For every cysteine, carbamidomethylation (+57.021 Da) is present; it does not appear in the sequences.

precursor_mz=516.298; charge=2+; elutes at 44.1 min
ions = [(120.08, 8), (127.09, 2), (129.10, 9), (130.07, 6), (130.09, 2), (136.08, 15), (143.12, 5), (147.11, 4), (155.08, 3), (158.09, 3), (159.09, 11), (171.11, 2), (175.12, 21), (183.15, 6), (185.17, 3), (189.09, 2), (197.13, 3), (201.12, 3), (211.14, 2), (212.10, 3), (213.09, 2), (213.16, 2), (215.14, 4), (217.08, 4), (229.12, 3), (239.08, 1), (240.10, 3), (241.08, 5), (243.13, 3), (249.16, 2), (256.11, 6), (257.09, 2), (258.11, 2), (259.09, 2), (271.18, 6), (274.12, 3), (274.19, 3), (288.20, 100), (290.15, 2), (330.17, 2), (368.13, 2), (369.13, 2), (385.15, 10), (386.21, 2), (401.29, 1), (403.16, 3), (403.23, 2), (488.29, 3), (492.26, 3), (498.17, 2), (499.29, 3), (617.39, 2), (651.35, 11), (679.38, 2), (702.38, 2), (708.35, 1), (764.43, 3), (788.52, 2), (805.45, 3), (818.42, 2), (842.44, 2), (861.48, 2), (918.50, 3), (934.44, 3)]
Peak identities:
mz,ion
175.12,y1+ +R
290.15,y2+ +D
488.29,y4+ +VV
651.35,y5+ +Y
764.43,y6+ +I
861.48,y7+ +P
918.50,y8+ +G
171.11,b2+ +LG
158.09,y1-NH3+
143.12,a2+
136.08,immonium Y
Interpretation: LGPIYVVDR [0.99]
Modified residues: none | Elemental formula: C48H78N12O13 | Theoretical neutral mass: 1030.5811 Da | Explained intensity: 21% | Neutral mass: 1030.581 Da | Residues the ladder does not order: none

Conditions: Sample conditions: organism: Metallosphaera javensis; material: whole cells; treatment: none (host monoculture). Peptides were produced with trypsin as the protease. Instrument: Orbitrap Exploris 480, HCD.